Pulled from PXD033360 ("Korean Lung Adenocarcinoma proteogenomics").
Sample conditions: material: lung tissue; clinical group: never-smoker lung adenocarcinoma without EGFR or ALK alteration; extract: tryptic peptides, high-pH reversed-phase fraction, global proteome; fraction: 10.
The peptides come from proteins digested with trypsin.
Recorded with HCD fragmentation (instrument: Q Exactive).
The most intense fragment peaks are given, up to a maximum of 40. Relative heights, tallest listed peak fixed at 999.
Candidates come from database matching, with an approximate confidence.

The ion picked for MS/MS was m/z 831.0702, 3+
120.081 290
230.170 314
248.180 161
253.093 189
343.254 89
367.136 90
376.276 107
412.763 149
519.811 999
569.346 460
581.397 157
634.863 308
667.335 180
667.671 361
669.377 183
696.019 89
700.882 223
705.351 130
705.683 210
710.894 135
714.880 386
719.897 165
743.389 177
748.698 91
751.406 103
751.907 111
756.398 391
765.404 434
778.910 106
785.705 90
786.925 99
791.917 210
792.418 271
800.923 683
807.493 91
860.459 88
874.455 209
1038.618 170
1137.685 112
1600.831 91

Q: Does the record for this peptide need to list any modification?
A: Yes, the peptide is modified: a TMT 6/10/11-plex tag on the N-terminus and carbamidomethylation on C10.

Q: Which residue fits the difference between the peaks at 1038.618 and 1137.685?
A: Spacing 99.067 -> valine (V), residue mass 99.068.

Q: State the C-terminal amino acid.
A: Threonine, symbol T.

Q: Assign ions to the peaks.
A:
m/z 343.254: b1 +[+229.1629]-L
m/z 412.763: b5^2
m/z 1038.618: b7 +VD
m/z 519.811: b7^2
m/z 1137.685: b8 +V
m/z 569.346: b8^2
m/z 634.863: b9^2 +M
m/z 714.880: b10^2 +C[+57.0215]
m/z 765.404: b11^2 +T
m/z 1600.831: b12 +A
m/z 800.923: b12^2
m/z 874.455: b13^2 +F
m/z 581.397: b3-NH3
m/z 807.493: b5-NH3
m/z 756.398: b11-H2O^2
m/z 791.917: b12-H2O^2
m/z 253.093: internal-HD
m/z 367.136: internal-HDN
m/z 120.081: Imm-F
m/z 230.170: whole tag
m/z 792.418: b12-H2O^2+i

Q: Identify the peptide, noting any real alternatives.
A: [+229.1629]-LVRPEVDVMC[+57.0215]TAFHDNEET
Reliability: probable, 90%

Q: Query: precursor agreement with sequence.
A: Calc. m/z 831.0647, error +6.6 ppm.

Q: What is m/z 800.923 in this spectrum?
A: It is b12^2 at m/z 800.923: the first 12 residues (LVRPEVDVMCTA), charge 2+.